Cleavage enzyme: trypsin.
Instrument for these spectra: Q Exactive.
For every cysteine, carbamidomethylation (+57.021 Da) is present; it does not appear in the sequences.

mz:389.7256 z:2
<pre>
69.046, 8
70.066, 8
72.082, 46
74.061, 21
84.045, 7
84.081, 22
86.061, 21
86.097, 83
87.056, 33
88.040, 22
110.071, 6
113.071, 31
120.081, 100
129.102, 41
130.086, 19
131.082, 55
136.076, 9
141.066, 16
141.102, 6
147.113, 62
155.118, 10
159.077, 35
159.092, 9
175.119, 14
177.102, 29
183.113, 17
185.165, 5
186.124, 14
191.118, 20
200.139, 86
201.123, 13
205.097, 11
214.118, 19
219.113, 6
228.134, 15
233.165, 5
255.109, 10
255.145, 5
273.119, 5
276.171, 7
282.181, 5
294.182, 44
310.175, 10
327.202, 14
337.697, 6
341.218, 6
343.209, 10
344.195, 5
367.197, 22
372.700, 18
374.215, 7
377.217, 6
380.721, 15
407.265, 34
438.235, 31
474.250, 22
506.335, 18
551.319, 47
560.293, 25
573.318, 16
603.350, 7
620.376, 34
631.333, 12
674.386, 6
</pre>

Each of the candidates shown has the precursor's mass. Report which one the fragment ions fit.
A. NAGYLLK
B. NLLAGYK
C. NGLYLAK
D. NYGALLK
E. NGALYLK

Choose B, NLLAGYK. Matched b and y ions per candidate: 1 for A, 7 for B, 1 for C, 1 for D and 1 for E.

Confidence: probable
Assigned peaks: 200.139 a2, 86.097 L/I immonium, 147.113 y1, 551.319 y5, 129.102 y1-H2O, 87.056 a1, 438.235 y4, 84.081 K-NH3 immonium, 367.197 y3, 130.086 y1-NH3, 380.721 prec-H2O++, 228.134 b2, 310.175 y2, 136.076 Y immonium, 341.218 b3
Likely interfering peptide: GTNVLFK, 2+, precursor 389.73. Ions: 159.077 b2, 273.119 b3, 294.182 y2, 407.265 y3, 506.335 y4, 620.376 y5